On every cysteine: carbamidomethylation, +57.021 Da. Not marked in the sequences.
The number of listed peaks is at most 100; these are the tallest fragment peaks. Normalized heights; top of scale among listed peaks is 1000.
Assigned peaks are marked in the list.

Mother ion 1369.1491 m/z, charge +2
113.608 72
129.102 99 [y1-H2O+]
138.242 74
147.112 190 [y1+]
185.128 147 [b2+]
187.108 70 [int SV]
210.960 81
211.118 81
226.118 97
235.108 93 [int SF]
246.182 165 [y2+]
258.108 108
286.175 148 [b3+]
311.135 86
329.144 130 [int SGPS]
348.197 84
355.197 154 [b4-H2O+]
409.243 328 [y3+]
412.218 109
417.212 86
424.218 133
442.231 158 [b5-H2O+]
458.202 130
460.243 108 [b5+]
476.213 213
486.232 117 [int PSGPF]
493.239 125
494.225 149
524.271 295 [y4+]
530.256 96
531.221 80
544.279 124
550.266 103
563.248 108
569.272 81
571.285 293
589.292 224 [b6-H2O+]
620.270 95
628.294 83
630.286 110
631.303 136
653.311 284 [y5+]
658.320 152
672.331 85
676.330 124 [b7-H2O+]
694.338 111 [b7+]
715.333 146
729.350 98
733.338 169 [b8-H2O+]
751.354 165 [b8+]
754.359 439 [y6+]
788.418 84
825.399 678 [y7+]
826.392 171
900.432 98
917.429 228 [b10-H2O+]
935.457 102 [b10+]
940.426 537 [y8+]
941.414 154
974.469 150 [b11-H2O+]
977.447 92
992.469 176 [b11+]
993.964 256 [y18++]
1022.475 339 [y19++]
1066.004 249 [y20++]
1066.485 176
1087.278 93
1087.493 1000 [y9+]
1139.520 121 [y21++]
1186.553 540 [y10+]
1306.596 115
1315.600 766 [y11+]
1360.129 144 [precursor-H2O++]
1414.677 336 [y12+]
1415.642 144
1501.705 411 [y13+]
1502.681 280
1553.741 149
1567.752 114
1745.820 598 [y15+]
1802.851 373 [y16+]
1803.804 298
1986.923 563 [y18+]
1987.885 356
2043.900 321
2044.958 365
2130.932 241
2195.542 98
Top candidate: IATSSFSGPSGPFSVEVFDATEDYVK - 0.99
Modifications: none | Calculated monoisotopic mass: 2736.2807 Da | Error: +1.1 ppm | Explained intensity: 63% | Backbone bonds with an ion: 21 of 25 | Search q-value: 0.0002 | Observed mass: 2736.284 Da

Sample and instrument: Source organism: Marchantia polymorpha. For digestion, trypsin was used. Precursors were fragmented using HCD; instrument: Q Exactive Plus.